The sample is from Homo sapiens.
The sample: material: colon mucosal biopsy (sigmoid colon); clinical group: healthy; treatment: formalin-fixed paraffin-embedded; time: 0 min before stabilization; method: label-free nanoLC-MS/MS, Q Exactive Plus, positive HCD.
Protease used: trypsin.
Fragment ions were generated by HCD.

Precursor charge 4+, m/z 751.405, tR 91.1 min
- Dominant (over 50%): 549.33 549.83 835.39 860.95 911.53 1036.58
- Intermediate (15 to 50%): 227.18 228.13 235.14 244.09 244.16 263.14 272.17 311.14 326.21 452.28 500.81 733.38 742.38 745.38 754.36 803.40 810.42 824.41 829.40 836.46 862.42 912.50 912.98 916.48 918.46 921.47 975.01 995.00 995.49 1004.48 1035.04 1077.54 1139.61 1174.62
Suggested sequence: LLEAQVATGGIIDPTSHHHLPMPVAIQR picked at isotope +1 (confidence 50%) or LLEAQ[Deamidated]VATGGIIDPTSHHHLPMPVAIQR (confidence 5%)
Deamidation and a 13C precursor both add about 1 Da.
Assigned peaks for the first candidate:
227.18  b2+
228.13  int(GGI)
860.95  y15++
911.53  y8+
918.46  y16++
975.01  y17++
1036.58  b11-NH3+
1174.62  y22++